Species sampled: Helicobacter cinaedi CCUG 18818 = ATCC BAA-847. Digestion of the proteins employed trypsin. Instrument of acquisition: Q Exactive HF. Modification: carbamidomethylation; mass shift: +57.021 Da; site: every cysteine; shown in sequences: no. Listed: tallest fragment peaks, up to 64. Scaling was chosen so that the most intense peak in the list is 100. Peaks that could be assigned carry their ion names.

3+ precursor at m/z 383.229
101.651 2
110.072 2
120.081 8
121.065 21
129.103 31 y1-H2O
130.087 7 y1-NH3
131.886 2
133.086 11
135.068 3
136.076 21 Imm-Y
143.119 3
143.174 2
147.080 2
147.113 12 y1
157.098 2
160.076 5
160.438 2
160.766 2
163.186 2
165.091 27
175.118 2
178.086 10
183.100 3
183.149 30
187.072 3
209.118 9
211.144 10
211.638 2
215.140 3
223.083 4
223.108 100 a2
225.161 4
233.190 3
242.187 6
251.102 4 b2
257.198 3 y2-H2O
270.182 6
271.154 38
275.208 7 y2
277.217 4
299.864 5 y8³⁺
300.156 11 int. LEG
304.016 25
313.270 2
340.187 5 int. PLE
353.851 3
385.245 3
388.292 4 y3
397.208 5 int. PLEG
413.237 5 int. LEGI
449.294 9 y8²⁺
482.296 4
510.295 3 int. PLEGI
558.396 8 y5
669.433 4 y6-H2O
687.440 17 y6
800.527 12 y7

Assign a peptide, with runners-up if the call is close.
SYPLEGILKK (99%)